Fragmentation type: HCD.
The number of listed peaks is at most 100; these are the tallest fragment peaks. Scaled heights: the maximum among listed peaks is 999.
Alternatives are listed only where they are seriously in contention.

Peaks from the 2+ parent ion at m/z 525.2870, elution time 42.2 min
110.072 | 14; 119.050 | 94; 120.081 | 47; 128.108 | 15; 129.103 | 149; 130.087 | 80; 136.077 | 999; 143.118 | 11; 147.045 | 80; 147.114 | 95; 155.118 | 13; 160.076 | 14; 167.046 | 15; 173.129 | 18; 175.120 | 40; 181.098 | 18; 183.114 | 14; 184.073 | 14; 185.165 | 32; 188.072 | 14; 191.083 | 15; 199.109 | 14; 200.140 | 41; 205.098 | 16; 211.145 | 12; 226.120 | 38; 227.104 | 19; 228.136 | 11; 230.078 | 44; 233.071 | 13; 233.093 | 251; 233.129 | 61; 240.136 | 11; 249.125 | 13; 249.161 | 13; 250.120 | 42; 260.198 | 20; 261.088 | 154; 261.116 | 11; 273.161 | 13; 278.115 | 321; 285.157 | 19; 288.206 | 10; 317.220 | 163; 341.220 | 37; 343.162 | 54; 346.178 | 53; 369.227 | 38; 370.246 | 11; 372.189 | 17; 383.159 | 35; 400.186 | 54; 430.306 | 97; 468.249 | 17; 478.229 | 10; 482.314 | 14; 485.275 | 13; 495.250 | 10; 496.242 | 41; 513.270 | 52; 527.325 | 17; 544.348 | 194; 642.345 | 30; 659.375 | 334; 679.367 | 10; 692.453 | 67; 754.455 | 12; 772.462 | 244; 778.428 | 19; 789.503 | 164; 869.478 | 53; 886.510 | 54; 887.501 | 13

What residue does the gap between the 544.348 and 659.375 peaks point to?
That is a gap of 115.027, so it matches asparagine (N) with deamidation (residue mass 115.027).

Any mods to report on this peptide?
Yes, it bears deamidation on N4.

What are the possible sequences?
YNIN[Deamidated]NIGIK - almost certain, 98%

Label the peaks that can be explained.
mz,ion
129.103,y1-18
130.087,y1-17
136.077,Imm-Y
147.114,y1
200.140,internal NI-28
228.136,internal NI
230.078,internal N[Deamidated]N
250.120,a2
260.198,y2
261.088,b2-17
278.115,b2
285.157,internal NIG
317.220,y3
343.162,internal NIN[Deamidated]
400.186,internal N[Deamidated]NIG
430.306,y4
527.325,y5-17
544.348,y5
642.345,y6-17
659.375,y6
772.462,y7
869.478,y8-17
886.510,y8

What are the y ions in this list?
y1, y2, y3, y4, y5, y6, y7 and y8.

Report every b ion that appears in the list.
b2.

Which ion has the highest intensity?
The peak at m/z 136.077 is assigned to Imm-Y, which represents the immonium ion of tyrosine.